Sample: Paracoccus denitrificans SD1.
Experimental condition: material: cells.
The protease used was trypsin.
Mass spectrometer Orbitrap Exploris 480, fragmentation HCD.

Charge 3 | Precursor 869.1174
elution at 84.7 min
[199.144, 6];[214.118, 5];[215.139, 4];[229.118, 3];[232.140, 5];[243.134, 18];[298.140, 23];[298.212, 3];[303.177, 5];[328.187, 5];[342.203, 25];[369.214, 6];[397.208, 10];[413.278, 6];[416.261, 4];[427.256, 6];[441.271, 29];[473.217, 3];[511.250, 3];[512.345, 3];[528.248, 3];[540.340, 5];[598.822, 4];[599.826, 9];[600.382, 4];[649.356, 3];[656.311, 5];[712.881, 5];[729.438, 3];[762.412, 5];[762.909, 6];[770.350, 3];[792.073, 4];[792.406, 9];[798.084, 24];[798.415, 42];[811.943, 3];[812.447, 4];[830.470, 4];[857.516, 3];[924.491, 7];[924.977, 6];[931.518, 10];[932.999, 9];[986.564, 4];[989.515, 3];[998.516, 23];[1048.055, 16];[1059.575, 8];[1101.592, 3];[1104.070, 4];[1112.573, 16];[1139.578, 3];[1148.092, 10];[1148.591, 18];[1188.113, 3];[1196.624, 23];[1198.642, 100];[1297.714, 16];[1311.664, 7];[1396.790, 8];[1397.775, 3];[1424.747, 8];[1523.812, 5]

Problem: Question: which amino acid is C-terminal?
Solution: R, arginine.

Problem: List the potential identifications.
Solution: {"GGVPAEVMQNVVLDHQTTEALIAGR": 0.99}

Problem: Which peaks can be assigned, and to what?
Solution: b(3)+ at 214.118, y(2)+ at 232.140, PAE internal at 298.140, ALI internal at 298.212, y(3)+ at 303.177, VLD internal at 328.187, VPAE internal at 397.208, y(4)+ at 416.261, VVLD internal at 427.256, VMQN internal at 473.217, b(6)+ at 511.250, PAEVM internal at 528.248, y(11)++ at 598.822, y(6)+ at 600.382, PAEVMQ internal at 656.311, y(13)++ at 712.881, y(14)++ at 762.412, y(14)++ isotope at 762.909, y(22)+++ at 798.084, y(22)+++ isotope at 798.415, y(15)++ at 811.943, y(15)++ isotope at 812.447, y(8)+ at 830.470, y(17)-NH3++ at 924.491, y(9)+ at 931.518, y(17)++ at 932.999, y(18)-H2O++ at 989.515, y(18)++ at 998.516, y(19)++ at 1048.055, y(10)+ at 1059.575, y(20)-NH3++ at 1104.070, y(20)++ at 1112.573, y(21)-NH3++ at 1139.578, y(21)++ at 1148.092, y(21)++ isotope at 1148.591, y(22)-NH3++ at 1188.113, y(11)+ at 1196.624, y(12)+ at 1311.664, y(13)+ at 1424.747, y(14)+ at 1523.812
Probable second peptide in the scan: IEVVVPDEQLSLAIGR (2+), giving b(2)+ at 243.134, b(3)+ at 342.203, b(4)+ at 441.271, b(5)+ at 540.340, y(8)+ at 857.516, y(9)+ at 986.564, y(10)+ at 1101.592, y(11)+ at 1198.642, y(12)+ at 1297.714